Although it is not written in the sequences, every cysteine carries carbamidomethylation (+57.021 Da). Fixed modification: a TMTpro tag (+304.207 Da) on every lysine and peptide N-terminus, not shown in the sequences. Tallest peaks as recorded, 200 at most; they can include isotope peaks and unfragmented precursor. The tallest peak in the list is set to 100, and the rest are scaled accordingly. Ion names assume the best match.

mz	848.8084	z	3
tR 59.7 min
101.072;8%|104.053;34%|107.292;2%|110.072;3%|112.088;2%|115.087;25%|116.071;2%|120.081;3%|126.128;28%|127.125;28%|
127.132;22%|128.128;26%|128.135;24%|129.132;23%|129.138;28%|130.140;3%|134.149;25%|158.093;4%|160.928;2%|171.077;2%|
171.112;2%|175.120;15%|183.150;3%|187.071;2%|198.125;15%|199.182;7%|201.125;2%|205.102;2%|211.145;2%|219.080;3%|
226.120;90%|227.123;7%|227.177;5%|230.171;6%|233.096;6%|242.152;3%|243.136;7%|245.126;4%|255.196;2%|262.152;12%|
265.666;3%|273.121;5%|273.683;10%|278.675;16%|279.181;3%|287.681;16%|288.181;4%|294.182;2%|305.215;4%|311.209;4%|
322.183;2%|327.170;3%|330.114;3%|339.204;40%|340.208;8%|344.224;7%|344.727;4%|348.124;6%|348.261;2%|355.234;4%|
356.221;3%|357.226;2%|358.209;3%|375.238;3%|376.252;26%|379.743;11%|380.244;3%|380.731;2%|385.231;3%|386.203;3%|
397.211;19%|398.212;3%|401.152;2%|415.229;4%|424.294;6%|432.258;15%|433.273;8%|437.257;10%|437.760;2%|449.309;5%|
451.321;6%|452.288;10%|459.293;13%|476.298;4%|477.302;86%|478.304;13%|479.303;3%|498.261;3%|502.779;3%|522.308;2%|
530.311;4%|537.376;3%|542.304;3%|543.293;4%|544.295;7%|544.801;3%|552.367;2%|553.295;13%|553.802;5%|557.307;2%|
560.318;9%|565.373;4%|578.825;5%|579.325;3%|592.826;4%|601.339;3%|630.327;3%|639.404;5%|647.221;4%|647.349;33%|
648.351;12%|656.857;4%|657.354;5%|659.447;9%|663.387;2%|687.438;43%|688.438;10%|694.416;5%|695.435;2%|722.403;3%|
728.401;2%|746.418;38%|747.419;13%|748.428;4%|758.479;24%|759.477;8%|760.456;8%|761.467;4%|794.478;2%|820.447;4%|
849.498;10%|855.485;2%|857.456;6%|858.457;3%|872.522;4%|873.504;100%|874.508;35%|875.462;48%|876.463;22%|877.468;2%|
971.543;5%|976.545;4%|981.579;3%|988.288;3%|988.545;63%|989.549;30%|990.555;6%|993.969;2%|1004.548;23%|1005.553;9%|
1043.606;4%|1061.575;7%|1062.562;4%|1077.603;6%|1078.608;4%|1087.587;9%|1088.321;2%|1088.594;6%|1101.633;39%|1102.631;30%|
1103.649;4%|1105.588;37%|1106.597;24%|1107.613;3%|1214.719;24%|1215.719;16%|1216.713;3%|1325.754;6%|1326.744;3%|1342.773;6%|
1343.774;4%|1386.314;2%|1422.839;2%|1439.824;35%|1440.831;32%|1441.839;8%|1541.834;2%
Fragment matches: 175.120 y(1), 262.152 y(2), 375.238 y(3), 432.258 y(4), 560.318 y(5), 647.349 y(6), 746.418 y(7), 875.462 y(8), 988.545 y(9), 1101.633 y(10), 1214.719 y(11), 1342.773 y(12), 1439.824 y(13), 376.252 b(1), 477.302 b(2), 687.438 b(4), 758.479 b(5), 873.504 b(6), 1004.548 b(7), 1105.588 b(8), 158.093 y(1)-NH3, 245.126 y(2)-NH3, 357.226 y(3)-H2O, 358.209 y(3)-NH3, 415.229 y(4)-NH3, 542.304 y(5)-H2O, 543.293 y(5)-NH3, 630.327 y(6)-NH3, 728.401 y(7)-H2O, 857.456 y(8)-H2O, 1325.754 y(12)-NH3, 459.293 b(2)-H2O, 855.485 b(6)-H2O, 1087.587 b(8)-H2O, 348.261 a(1), 449.309 a(2), 659.447 a(4), 976.545 a(7), 1077.603 a(8), 171.112 int. GL, 183.150 int. PL-CO, 187.071 int. AD, 198.125 int. PQ-CO, 199.182 int. LL-CO, 201.125 int. LS, 205.102 int. MT-CO, 211.145 int. PL, 226.120 int. PQ, 227.177 int. LL, 233.096 int. MT, 242.152 int. QL, 243.136 int. LE, 273.121 int. SQG, 327.170 int. TPQ, 330.114 int. DMT-H2O, 339.204 int. PQL, 348.124 int. DMT, 355.234 int. QLL, 356.221 int. LLE, 386.203 int. SQGL, 397.211 int. PLAD, 452.288 int. PQLL, 565.373 int. PQLLL, 694.416 int. PQLLLE, 101.072 imm(Q), 104.053 imm(M), 112.088 imm(R-NH3), 305.215 intact tag, 126.128 reporter ion, 127.125 reporter ion, 127.132 reporter ion, 128.128 reporter ion, 128.135 reporter ion, 129.132 reporter ion, 129.138 reporter ion, 130.140 reporter ion, 134.149 reporter ion, 227.123 int. PQ iso1, 340.208 int. PQL iso1, 398.212 int. PLAD iso1, 478.304 b(2) iso1, 479.303 b(2) iso2, 648.351 y(6) iso1, 688.438 b(4) iso1, 747.419 y(7) iso1, 748.428 y(7) iso2, 759.477 b(5) iso1, 858.457 y(8)-H2O iso1, 874.508 b(6) iso1, 876.463 y(8) iso1, 877.468 y(8) iso2, 989.549 y(9) iso1, 990.555 y(9) iso2, 1005.553 b(7) iso1, 1078.608 a(8) iso1, 1088.594 b(8)-H2O iso1, 1102.631 y(10) iso1, 1106.597 b(8) iso1, 1215.719 y(11) iso1, 1216.713 y(11) iso2, 1343.774 y(12) iso1, 1440.831 y(13) iso1, 1441.839 y(13) iso2
Top hit: ATPLADMTPQLLLEVSQGLSR
How sure: 99%
Modified residues: only the fixed ones; Elemental formula: C105[13C]7H191N27[15N]2O35S; Precursor error: +3.1 ppm; Observed mass: 2543.403 Da

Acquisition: Species: Mus musculus. Conditions of this sample: material: medial prefrontal cortex. The digesting enzyme was trypsin. Instrument: Orbitrap Fusion Lumos.